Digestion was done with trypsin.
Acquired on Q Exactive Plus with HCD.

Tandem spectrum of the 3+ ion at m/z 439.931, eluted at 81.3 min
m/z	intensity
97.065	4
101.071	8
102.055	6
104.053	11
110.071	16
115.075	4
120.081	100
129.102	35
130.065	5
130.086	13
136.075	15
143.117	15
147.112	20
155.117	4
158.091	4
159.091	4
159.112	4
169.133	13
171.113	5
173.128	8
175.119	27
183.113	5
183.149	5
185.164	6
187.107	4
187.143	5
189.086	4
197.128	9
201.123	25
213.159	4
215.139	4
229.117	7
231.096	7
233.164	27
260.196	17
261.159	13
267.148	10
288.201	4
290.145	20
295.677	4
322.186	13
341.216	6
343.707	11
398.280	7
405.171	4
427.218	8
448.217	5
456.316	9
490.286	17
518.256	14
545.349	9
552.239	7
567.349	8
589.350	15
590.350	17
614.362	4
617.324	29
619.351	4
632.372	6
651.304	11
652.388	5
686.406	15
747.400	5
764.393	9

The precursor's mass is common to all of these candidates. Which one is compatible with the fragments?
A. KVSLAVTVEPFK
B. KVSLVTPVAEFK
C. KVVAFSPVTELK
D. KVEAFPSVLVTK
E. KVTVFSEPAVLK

Answer: C, KVVAFSPVTELK. Matches among the b and y ions: 2 for A, 1 for B, 8 for C, 1 for D and 2 for E.

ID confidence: near certain, 99%
Peak assignments: 102.055 is immonium E, 120.081 is immonium F, 129.102 is y1-H2O, 130.086 is y1-NH3, 147.112 is y1, 155.117 is b3-H2O++, 260.196 is y2, 343.707 is y6++, 427.218 is int(PVTE), 490.286 is y4, 545.349 is b5, 589.350 is y5, 614.362 is b6-H2O, 632.372 is b6, 686.406 is y6
Likely interfering peptide: LFVLDDR/2 at m/z 439.24, with 175.119 is y1, 261.159 is b2, 290.145 is y2, 405.171 is y3, 518.256 is y4, 617.324 is y5, 764.393 is y6